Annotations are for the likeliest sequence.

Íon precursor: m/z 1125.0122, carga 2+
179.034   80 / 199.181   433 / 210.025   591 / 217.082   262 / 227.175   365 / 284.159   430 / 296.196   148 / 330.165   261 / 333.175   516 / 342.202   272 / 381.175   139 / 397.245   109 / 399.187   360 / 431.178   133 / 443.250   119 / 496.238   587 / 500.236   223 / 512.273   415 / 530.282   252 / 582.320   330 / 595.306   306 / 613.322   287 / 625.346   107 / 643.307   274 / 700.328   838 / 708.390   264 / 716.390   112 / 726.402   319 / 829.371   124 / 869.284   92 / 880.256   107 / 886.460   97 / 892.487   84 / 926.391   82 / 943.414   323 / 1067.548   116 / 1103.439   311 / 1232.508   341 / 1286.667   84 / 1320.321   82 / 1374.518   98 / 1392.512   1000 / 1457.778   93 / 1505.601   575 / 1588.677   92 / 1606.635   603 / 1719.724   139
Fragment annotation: 333.175 [y3] | 496.238 [y4] | 643.307 [y5] | 700.328 [y6] | 829.371 [y7] | 943.414 [y8] | 1103.439 [y9] | 1392.512 [y11] | 1505.601 [y12] | 1606.635 [y13] | 1719.724 [y14] | 227.175 [b2] | 342.202 [b3] | 443.250 [b4] | 530.282 [b5] | 926.391 [y8-NH3] | 1374.518 [y11-H2O] | 512.273 [b5-H2O] | 625.346 [b6-H2O] | 726.402 [b7-H2O] | 1588.677 [b14-H2O] | 199.181 [a2] | 217.082 [int. DT] | 330.165 [int. LDT]
Peptide matches: {"ILDTSLTIC(+57.02)EC(+57.02)NEGFYGEK": 0.99}
Modifications: carbamidomethylation on C9 and carbamidomethylation on C11
Calculated mass: 2248.0028 Da
Explained intensity: 64%
Species: Salmo salar
Neutral mass: 2248.010 Da

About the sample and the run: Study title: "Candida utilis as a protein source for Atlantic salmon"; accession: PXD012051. The sample was taken from Salmo salar. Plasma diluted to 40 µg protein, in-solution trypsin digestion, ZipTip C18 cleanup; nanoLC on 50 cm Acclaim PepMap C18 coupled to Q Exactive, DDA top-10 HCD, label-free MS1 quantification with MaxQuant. Experimental condition: material: blood plasma. Digestion protease: trypsin. The instrument was Q Exactive.